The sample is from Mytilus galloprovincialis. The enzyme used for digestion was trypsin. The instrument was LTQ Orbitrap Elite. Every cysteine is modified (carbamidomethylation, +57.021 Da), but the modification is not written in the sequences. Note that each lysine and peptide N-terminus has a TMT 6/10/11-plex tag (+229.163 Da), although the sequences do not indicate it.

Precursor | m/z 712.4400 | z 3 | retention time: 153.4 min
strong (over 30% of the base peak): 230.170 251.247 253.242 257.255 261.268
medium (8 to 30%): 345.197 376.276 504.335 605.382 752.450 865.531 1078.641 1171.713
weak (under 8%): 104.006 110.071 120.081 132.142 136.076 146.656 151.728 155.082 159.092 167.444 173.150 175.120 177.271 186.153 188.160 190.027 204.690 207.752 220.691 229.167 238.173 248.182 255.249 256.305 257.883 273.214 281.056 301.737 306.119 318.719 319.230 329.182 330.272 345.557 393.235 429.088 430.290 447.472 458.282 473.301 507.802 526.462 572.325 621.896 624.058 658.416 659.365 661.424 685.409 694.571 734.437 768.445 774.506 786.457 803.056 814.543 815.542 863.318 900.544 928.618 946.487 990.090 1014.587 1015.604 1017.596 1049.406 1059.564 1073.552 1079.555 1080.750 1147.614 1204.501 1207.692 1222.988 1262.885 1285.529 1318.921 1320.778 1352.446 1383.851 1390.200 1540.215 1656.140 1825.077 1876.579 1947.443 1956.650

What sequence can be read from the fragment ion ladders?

Converting the precursor at m/z 712.4400 (3+) to neutral mass gives 2134.298 Da.

y fragments, read from the C-terminus, starting with one water and one proton (19.018):
y1 376.276: +357.258 = K(+229.16)
y2 504.335: +128.059 = Q
y3 605.382: +101.047 = T
y4 752.450: +147.068 = F
y5 865.531: +113.081 = L/I
y7 1078.641: +213.110 = possibly G + R, or N + V (order not shown)
y8 1207.692: +129.051 = E
y9 1320.778: +113.086 = L/I
Difference between MH+ and the last y ion: 814.53 = an open gap

b ions in order from the N-terminus, measured from a proton (1.007):
b1 345.197: +344.190 = D with the terminal +229.16
b2 458.282: +113.085 = L/I
b3 815.542: +357.260 = K(+229.16)
b4 928.618: +113.076 = L/I
b6 1171.713: +243.095 = possibly D + Q, or E + N, or G + W (order not shown)
b8 1383.851: +212.138 = possibly L/I + V (order not shown)

b 1171.713 plus y 1078.641 differs from the neutral mass plus two protons by 114.04 = N
b 1171.713 plus y 865.531 differs from the neutral mass plus two protons by 99.07 = V

For the matched peptide, DLKLENVLFTQK, the calculated mass is 2134.297 Da. These steps cannot tell L from I.

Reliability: near certain
Identified fragments: 230.170 intact tag; 752.450 y4+; 376.276 y1+; 1171.713 b6+; 605.382 y3+; 865.531 y5+; 504.335 y2+; 345.197 b1+; 1078.641 y7+; 120.081 imm F; 1320.778 y9+; 815.542 b3+; 928.618 b4+; 458.282 b2+; 1207.692 y8+; 1383.851 b8+; 734.437 y4-H2O+; 430.290 a2+